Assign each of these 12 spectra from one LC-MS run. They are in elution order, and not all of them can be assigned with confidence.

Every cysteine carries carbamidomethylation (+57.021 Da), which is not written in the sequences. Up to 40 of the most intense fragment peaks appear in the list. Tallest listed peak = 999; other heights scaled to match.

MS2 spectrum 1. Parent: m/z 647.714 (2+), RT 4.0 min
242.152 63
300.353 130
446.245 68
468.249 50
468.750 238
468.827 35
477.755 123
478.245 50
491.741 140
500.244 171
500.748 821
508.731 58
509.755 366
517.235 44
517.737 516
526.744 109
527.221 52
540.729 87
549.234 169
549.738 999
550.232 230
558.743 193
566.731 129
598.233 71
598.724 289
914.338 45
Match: no peptide assigned
Observed mass: 1293.413 Da

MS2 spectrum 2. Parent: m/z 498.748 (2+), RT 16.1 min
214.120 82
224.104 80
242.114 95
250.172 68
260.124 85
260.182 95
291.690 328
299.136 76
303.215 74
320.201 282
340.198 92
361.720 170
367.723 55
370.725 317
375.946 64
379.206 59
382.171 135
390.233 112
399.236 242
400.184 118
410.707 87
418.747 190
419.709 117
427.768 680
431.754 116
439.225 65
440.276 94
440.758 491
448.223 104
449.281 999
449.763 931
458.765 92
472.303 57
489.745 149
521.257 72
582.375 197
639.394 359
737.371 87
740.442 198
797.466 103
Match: TGTGT(ph)PVKR
Match confidence: firm, 98%
Calculated monoisotopic mass: 995.4801 Da
Backbone bonds with an ion: 5 of 8
Protein match: Zinc finger protein 644 (ZNF644, Q9H582)
Observed mass: 995.481 Da
Annotation:
242.114  b3-18
250.172  y4^2
260.124  b3
291.690  y5-98^2
299.136  b4-18
303.215  y2
320.201  y6-98^2
370.725  y7-98^2
399.236  y8-98^2
400.184  b5-98
410.707  y7-18^2
419.709  y7^2
439.225  y8-18^2
448.223  y8^2
449.763  precursor-98^2
489.745  precursor-18^2
582.375  y5-98
639.394  y6-98
737.371  y6
740.442  y7-98
797.466  y8-98

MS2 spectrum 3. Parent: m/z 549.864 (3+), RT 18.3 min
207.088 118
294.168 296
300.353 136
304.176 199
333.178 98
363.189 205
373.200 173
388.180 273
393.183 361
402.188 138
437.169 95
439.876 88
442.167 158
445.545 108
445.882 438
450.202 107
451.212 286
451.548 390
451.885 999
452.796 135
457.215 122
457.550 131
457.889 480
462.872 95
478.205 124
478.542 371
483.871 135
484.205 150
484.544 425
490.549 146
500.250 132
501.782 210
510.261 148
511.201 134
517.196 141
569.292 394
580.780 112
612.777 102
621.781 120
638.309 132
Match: no reliable match
Observed mass: 1646.570 Da

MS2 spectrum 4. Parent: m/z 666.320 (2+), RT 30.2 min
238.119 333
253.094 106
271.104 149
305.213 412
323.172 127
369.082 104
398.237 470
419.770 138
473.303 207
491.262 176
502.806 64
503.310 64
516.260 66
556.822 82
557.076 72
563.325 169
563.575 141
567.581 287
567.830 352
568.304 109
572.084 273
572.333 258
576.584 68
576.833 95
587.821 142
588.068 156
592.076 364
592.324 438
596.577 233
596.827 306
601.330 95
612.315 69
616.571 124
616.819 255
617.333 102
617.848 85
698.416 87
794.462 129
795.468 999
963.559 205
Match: no confident match
Observed mass: 1330.625 Da

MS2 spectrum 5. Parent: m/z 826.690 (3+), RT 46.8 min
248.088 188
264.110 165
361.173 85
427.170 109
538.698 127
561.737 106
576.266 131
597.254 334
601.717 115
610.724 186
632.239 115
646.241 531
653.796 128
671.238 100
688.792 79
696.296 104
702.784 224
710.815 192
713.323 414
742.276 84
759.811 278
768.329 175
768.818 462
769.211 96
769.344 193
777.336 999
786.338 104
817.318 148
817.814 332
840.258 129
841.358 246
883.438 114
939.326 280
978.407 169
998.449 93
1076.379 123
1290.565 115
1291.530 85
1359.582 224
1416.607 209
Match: unknown
Observed mass: 2477.048 Da

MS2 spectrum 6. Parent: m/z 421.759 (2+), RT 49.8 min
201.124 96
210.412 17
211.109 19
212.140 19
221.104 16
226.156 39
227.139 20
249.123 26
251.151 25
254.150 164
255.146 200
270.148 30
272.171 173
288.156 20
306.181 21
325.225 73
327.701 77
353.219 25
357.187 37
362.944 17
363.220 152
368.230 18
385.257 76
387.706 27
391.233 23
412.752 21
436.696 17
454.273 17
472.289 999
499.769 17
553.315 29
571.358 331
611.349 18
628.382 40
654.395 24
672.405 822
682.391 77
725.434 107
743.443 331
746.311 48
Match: VATVSLPR
Match confidence: firm, 98%
Calculated monoisotopic mass: 841.5022 Da
Backbone bonds with an ion: 6 of 7
Protein match: Trypsin (P00761)
Observed mass: 841.503 Da
Annotation:
201.124  internal-TV
254.150  b3-18
255.146  y2-17
270.148  internal-TVS-18
272.171  y2
288.156  internal-TVS
327.701  y6-18^2
353.219  b4-18
363.220  y7-18^2
368.230  y3-17
385.257  y3
412.752  precursor-18^2
472.289  y4
571.358  y5
654.395  y6-18
672.405  y6
725.434  y7-18
743.443  y7

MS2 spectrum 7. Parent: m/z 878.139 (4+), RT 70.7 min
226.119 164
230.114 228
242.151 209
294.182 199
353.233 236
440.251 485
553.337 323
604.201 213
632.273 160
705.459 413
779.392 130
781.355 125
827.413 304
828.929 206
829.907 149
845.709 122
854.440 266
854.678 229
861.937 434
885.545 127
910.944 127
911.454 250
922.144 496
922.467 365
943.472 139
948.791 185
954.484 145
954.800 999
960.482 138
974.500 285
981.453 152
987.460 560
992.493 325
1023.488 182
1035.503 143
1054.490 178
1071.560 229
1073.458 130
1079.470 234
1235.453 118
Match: TQPSM(ox)VSNPGSCSDPQPS(ph)PEMKPHSYLDAIR
Match confidence: tentative, 60%
Observed mass: 3508.527 Da
Annotation:
230.114  b2
294.182  y5^2
861.937  y15-98^2
974.500  y8
1023.488  y17^2
1071.560  y9

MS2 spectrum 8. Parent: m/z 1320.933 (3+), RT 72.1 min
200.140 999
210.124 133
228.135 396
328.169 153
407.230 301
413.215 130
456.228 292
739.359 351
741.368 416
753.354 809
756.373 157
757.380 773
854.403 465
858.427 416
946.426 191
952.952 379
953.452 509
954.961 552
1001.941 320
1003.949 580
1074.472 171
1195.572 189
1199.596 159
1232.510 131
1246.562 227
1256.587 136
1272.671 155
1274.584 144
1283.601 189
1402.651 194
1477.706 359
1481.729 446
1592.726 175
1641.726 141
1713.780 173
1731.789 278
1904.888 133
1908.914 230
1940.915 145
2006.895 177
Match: QVPVM(ox)QGTGMQGASIQGGSQPGGFS(ph)PGQNQVTPQDHEK
Match confidence: tentative, 50%
Other candidates: QVPVMQGTGM(ox)QGASIQGGSQPGGFS(ph)PGQNQVTPQDHEK - speculative, 10%
Positional isomers that this scan does not fully resolve.
Observed mass: 3959.777 Da
Annotation (first sequence):
200.140  a2
210.124  b2-18
228.135  b2
407.230  b4-17
413.215  y3
739.359  y13^2
753.354  y6
756.373  b7
854.403  y7
952.952  y18-98^2
953.452  y18-98^2+i
1001.941  y18^2
1195.572  y10
1283.601  b13-18
1477.706  y13
1904.888  y18-98
1940.915  b20-18

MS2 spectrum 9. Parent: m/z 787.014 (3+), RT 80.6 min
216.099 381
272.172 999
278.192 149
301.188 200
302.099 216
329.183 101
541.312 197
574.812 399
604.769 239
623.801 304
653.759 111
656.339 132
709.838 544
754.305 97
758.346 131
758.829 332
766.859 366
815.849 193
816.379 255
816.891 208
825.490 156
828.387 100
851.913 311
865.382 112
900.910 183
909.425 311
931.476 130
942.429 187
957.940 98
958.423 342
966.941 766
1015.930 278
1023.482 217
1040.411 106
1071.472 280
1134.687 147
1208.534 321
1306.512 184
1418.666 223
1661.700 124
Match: GSALDDAVNPLHENGDDSLS(ph)PR
Match confidence: good, 90%
Other candidates: GSALDDAVNPLHENGDDS(ph)LSPR - speculative, 10%
Positional isomers that this scan does not fully resolve.
Calculated monoisotopic mass: 2358.0125 Da
Backbone bonds with an ion: 10 of 21
Protein match: PHD finger protein 20 (PHF20, Q9BVI0)
Observed mass: 2358.020 Da
Annotation (first sequence):
216.099  b3
272.172  y2
301.188  a4
302.099  internal-DDA
329.183  b4
541.312  y5-98
604.769  y11-98^2
653.759  y11^2
656.339  y6-98
709.838  y13-98^2
758.829  y13^2
766.859  y14-98^2
815.849  y14^2
828.387  y8-98
851.913  y16-98^2
865.382  y15^2
900.910  y16^2
909.425  y17-98^2
942.429  y9-98
958.423  y17^2
966.941  y18-98^2
1015.930  y18^2
1023.482  y19-98^2
1040.411  y9
1071.472  y10-98
1208.534  y11-98
1306.512  y11
1418.666  y13-98

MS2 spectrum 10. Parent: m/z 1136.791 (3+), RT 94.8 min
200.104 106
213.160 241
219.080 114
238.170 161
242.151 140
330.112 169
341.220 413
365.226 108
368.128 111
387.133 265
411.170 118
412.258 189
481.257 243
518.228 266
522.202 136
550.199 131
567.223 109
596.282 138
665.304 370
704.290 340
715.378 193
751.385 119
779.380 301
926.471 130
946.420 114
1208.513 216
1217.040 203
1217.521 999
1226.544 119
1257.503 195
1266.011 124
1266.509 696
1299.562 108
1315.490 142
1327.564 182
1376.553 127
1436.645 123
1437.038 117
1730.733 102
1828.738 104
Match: unknown
Observed mass: 3407.351 Da

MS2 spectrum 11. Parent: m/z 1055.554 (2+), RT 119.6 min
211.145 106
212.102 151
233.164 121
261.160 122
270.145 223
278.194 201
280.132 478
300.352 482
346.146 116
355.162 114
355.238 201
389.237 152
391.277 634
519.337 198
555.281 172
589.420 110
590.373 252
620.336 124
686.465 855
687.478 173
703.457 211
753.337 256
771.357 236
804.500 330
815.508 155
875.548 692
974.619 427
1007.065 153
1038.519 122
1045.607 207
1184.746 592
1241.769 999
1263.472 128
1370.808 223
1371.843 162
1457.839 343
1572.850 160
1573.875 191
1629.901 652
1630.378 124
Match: unassigned
Observed mass: 2109.093 Da

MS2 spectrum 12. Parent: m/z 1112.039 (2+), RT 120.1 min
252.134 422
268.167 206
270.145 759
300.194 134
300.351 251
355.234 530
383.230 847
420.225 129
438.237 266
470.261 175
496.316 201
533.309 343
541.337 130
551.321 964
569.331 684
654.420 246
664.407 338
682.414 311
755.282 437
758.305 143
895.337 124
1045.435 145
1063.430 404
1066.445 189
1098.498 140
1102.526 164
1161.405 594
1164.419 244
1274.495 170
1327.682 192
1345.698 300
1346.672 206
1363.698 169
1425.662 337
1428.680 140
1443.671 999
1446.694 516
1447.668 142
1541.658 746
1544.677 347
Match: SVLPTAIPAVLPAAS(ph)PCSS(ph)PK
Match confidence: fair, 70%
Other candidates: SVLPTAIPAVLPAAS(ph)PCS(ph)SPK - speculative, 20%
Positional isomers that this scan does not fully resolve.
Protein match: Serine/threonine-protein kinase D3 (PRKD3, O94806)
Observed mass: 2222.063 Da
Annotation (first sequence):
252.134  internal-PTA-18
268.167  internal-PAV
270.145  internal-PTA
300.194  b3
383.230  internal-LPTA
541.337  a6
551.321  b6-18
569.331  b6
654.420  a7
664.407  b7-18
682.414  b7
755.282  y6
895.337  y8-98
1063.430  y10-98
1161.405  y10
1274.495  y11
1443.671  y14-98
1541.658  y14

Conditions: The material is from Homo sapiens. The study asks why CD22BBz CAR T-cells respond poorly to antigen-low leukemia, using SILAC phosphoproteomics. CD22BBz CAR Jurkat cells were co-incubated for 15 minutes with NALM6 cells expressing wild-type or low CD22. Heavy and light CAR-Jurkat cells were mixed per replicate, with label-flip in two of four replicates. Recorded for this sample: strain: Jurkat (CD22BBz CAR clone) co-incubated with NALM6; material: cells; time: 15 min co-incubation; extract: phosphopeptides (TiO2 and Fe-NTA enrichment); fraction: high pH fraction 11. The proteins underwent trypsin digestion. Spectra were recorded on Q Exactive HF-X using HCD fragmentation.